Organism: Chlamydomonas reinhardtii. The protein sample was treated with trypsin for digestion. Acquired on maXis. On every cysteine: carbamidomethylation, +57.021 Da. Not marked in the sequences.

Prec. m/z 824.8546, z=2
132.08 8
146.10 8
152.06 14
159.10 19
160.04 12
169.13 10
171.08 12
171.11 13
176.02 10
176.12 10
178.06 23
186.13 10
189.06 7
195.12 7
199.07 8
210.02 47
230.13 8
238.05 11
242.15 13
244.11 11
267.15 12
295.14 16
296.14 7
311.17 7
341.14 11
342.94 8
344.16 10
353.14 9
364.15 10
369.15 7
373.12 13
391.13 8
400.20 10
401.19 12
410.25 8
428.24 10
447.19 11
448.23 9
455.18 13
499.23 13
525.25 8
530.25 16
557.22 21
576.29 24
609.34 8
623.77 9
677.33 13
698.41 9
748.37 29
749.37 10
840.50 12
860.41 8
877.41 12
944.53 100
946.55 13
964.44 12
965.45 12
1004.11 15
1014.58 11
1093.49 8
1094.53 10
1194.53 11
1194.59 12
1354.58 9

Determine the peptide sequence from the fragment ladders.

The neutral mass is 1647.695 Da for the 2+ precursor at m/z 824.8546.

y ions read from the C-terminal end; the starting point is water plus a proton (19.018):
y 576.29: +557.27 = residues left unassigned
y 677.33: +101.04 = T
y 748.37: +71.04 = A
y 877.41: +129.04 = E
y 964.44: +87.03 = S
y 1093.49: +129.05 = E
y 1194.53: +101.04 = T
Beyond the last y ion, up to the whole peptide (MH+): 454.17 = residues left unassigned

b-ion ladder, read starting at the N-terminus, from a single proton (1.007):
b2 295.14: +294.13 = a mass that would fit F + F
b3 455.18: +160.04 = C(+57.02)

Putting the steps together: <gap 294.13>CTESEAT<gap 557.27>. This is not a full sequence.

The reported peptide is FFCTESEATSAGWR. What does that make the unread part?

- FF: calculated 294.137, observed 294.13
- SAGWR: calculated 557.271, observed 557.27
Its calculated mass is 1647.699 Da, and the precursor gives 1647.695.

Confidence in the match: 99%
Ion assignments: 267.15 is a2; 295.14 is b2; 401.19 is y3-NH3; 455.18 is b3; 576.29 is y5; 677.33 is y6; 748.37 is y7; 877.41 is y8; 964.44 is y9; 1093.49 is y10; 1194.53 is y11; 1354.58 is y12